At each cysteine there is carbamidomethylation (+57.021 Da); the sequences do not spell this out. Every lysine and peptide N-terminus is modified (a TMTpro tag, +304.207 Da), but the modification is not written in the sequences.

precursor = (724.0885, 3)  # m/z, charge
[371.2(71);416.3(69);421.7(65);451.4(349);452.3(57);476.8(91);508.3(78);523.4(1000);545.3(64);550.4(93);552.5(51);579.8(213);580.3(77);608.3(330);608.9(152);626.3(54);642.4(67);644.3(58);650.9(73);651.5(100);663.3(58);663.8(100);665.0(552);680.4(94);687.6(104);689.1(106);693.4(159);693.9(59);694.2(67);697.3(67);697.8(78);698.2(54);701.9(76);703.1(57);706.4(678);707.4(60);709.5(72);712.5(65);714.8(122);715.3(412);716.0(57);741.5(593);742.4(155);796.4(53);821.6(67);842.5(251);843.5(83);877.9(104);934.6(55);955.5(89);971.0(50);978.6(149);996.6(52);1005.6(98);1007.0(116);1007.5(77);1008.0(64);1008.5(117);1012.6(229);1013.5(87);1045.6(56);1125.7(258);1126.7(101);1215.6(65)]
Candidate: RGEVLADLGLTPVEIAGR
Confidence in the match: moderate
Not ruled out: RGEVLADIGLTPVEIAGR, very low
Leucine and isoleucine cannot be told apart here.
Peak labels (best match):
| m/z | ion |
|---|---|
| 371.2 | y7 2+ |
| 416.3 | y4 |
| 523.4 | b7 2+ |
| 545.3 | y5 |
| 579.8 | b8 2+ |
| 608.3 | b9 2+ |
| 644.3 | y6 |
| 665.0 | b10 2+ |
| 706.4 | b11-H2O 2+ |
| 715.3 | b11 2+ |
| 741.5 | y7 |
| 742.4 | y7 M+1 |
| 842.5 | y8 |
| 843.5 | y8 M+1 |
| 877.9 | b14 2+ |
| 934.6 | b15 2+ |
| 955.5 | y9 |
| 1012.6 | y10 |
| 1013.5 | y10 M+1 |
| 1045.6 | b7 |
| 1125.7 | y11 |
| 1126.7 | y11 M+1 |
| 1215.6 | b9 |

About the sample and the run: Sample species: Streptomyces formicae. Sample details: material: whole-cell biomass; medium: SFM agar; time: 5 days growth. Protease used: trypsin. Fragmentation: CID; instrument: Orbitrap Eclipse. The fragment scans are low resolution (about ±0.5 m/z).